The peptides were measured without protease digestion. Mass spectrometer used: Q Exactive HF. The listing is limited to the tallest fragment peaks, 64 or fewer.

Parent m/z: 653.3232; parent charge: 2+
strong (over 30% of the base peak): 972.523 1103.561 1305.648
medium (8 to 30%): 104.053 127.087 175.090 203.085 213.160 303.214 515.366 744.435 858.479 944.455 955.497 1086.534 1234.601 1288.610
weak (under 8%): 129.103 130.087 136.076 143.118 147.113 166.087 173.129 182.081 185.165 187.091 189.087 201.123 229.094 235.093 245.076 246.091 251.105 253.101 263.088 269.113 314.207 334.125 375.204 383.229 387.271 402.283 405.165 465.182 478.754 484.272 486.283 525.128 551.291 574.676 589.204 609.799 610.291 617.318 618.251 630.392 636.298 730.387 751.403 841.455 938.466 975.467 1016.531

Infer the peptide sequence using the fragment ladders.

The neutral mass of the precursor (m/z 653.3232, 2+) is 1304.632 Da.

y series (read from the C-terminus; start 19.018, water plus a proton):
y1 147.113: +128.095 = K
y2 303.214: +156.101 = R
y3 402.283: +99.069 = V
y4 515.366: +113.083 = L/I
y5 630.392: +115.026 = D
y6 744.435: +114.043 = N
y7 858.479: +114.044 = N
y8 972.523: +114.044 = N
y9 1103.561: +131.038 = M
y10 1234.601: +131.040 = M
MH+ minus the last y ion: 71.04 = A

In the b series, reading runs from the N-terminus and begins at a proton (1.007):
b2 203.085: +202.078 = maybe A + M, or C + V, or D + S, or T + T; order not shown
b3 334.125: +131.040 = M

Record: peptide AMMNNNDLVRK, matched; mass 1304.633 Da, calculated. Caveat: nothing in these steps tells L from I.

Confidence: 99%
Peak assignments: {"immonium M": 104.053, "y1-H2O": 129.103, "y1-NH3": 130.087, "y1": 147.113, "a2": 175.090, "int(LV-CO)": 185.165, "b2": 203.085, "int(LV)": 213.160, "int(NN)": 229.094, "int(MM-CO)": 235.093, "int(MN)": 246.091, "int(MM)": 263.088, "y2": 303.214, "b3": 334.125, "y3": 402.283, "y4": 515.366, "y5": 630.392, "y6": 744.435, "y7-NH3": 841.455, "y7": 858.479, "y8-NH3": 955.497, "y8": 972.523, "y9-NH3": 1086.534, "y9": 1103.561, "y10": 1234.601, "precursor": 1305.648}